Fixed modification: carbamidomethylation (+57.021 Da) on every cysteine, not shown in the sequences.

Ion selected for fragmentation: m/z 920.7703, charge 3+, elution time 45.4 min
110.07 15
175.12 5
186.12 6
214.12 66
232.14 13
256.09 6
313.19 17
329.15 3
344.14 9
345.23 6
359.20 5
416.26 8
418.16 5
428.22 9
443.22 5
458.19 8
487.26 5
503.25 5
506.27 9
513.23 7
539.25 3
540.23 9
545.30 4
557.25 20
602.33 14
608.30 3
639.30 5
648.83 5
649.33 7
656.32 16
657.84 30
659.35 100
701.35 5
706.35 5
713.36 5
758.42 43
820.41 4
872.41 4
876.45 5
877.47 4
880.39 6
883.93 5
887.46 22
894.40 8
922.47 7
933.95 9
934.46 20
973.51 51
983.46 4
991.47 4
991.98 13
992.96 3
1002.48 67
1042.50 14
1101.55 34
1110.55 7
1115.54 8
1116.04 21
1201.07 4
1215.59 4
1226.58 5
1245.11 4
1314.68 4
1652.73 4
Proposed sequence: GSESGIFTN[+0.9840]TKESSSHHPGIAEFPSR
P(correct): 75%
Also possible: none of these, 25%
Ion assignments:
  175.12 y1
  359.20 y3
  506.27 y4
  706.35 y6
  876.45 y8
  973.51 y9
  487.26 y9^2+
  1110.55 y10
  933.95 y17^2+
  991.47 y18^2+
  1115.54 y20^2+
  418.16 b5
  894.40 b9
  256.09 b3-H2O
  513.23 b6-H2O
  110.07 H immonium

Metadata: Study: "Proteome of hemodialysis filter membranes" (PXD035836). Sample species: Homo sapiens. Sample details: material: hemodialysis membrane eluate; clinical group: end stage renal disease; treatment: hemodialysis; extract: chaotropic buffer elution; time: day 9; method: Orbitrap Exploris 480 with FAIMS. Digestion: trypsin. Acquired with HCD fragmentation.